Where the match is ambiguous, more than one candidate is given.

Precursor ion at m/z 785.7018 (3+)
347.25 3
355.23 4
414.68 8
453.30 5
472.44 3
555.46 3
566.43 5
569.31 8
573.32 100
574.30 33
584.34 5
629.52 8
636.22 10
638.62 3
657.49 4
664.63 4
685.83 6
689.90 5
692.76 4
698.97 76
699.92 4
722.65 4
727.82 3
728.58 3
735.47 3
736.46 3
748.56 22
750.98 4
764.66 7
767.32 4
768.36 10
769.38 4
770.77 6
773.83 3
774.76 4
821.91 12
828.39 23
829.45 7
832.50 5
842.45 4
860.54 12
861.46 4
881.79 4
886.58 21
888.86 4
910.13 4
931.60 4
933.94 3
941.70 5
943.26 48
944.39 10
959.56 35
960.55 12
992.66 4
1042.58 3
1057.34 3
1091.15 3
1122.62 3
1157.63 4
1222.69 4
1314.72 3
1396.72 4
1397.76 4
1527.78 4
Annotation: {"y6^2": 414.68, "b4-H2O": 453.30, "b12^2": 657.49, "y12^2": 698.97, "y13^2": 748.56, "y14^2": 821.91, "y6": 828.39, "y6+i": 829.45, "a7": 832.50, "b7-H2O": 842.45, "b7": 860.54, "b7+i": 861.46, "y15^2 or b16^2": 886.58, "a8": 931.60, "y16^2": 943.26, "b8": 959.56, "b8+i": 960.55, "y17^2": 992.66, "y8": 1042.58, "b19^2": 1091.15, "y9": 1157.63, "y12": 1396.72, "y12+i": 1397.76, "b14": 1527.78}
Possible identities: {"EIEVLEFVPAADVDPM[Oxidation]M[Oxidation]FDR": "secure"}
Modifications: oxidation on M16 and oxidation on M17
Formula: C104H159N23O35S2
Theoretical neutral mass: 2354.0810 Da
Precursor error: +1.1 ppm
Bonds covered: 9 of 19
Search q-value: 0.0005
Order taken from the database: E1-E3, L5-E6, P9-A11, V13-D14, P15-D19

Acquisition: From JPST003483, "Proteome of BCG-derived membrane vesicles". Organism: Mycobacterium tuberculosis variant bovis BCG. Sample conditions: strain: BCG; material: membrane vesicles; extract: SDS-PAGE in-gel tryptic digest. Protein digestion was performed with trypsin. Spectrometer: LTQ Orbitrap Velos Pro. Fragments were measured at unit resolution, so match them within 0.5 m/z.